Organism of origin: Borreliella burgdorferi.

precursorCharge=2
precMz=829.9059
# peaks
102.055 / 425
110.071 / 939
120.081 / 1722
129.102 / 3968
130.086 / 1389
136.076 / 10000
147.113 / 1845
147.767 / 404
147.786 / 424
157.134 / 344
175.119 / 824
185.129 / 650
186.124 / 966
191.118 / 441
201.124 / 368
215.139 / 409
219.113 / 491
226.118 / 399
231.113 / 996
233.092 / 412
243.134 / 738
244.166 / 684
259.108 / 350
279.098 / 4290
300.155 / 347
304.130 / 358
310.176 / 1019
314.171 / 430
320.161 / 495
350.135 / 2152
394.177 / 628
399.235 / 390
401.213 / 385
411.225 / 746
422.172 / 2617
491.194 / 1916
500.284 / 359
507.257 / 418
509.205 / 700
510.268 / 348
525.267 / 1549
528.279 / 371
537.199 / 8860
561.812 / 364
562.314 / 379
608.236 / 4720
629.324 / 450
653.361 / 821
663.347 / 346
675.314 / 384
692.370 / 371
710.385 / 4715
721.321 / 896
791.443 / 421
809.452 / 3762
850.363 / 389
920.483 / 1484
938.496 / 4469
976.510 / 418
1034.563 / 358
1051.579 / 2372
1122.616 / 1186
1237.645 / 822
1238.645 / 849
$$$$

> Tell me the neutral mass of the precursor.
Applying (m/z − 1.00728) × 2 yields 1657.797 Da.

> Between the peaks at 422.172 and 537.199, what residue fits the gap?
Taking the difference yields 115.027, in agreement with aspartate (D), residue mass 115.027.

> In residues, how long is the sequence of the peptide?
Length: 14 residues.

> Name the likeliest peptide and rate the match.
[-18.0106]-EFYDALEVGKNTYK (confident)

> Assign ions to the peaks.
y1 at 147.113; y2 at 310.176; y3 at 411.225; y4 at 525.267; y5 at 653.361; y6 at 710.385; y7 at 809.452; y8 at 938.496; y9 at 1051.579; y10 at 1122.616; y10²⁺ at 561.812; y11 at 1237.645; b2 at 259.108; b3 at 422.172; b4 at 537.199; b5 at 608.236; b6 at 721.321; b7 at 850.363; y1-H2O at 129.102; y1-NH3 at 130.086; y4-H2O at 507.257; y6-H2O at 692.370; y7-H2O at 791.443; y8-H2O at 920.483; y9-NH3 at 1034.563; a2 at 231.113; a3 at 394.177; a4 at 509.205; AL-CO internal at 157.134; AL internal at 185.129; GK internal at 186.124; LE-CO internal at 215.139; LE internal at 243.134; YD internal at 279.098; DAL internal at 300.155; ALE internal at 314.171; YDA internal at 350.135; VGKN internal at 399.235; GKNT internal at 401.213; E immonium at 102.055; F immonium at 120.081; Y immonium at 136.076; y10²⁺ M+1 at 562.314; y11 M+1 at 1238.645

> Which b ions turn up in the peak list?
b2, b3, b4, b5, b6 and b7.

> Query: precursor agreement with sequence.
The error is -0.9 ppm, given a calculated m/z of 829.9067.

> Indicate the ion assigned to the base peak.
The annotation at m/z 136.076 is Y immonium, which stands for the immonium ion of tyrosine.

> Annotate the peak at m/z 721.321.
m/z 721.321, ion b6, the first 6 residues (EFYDAL), charge 1+.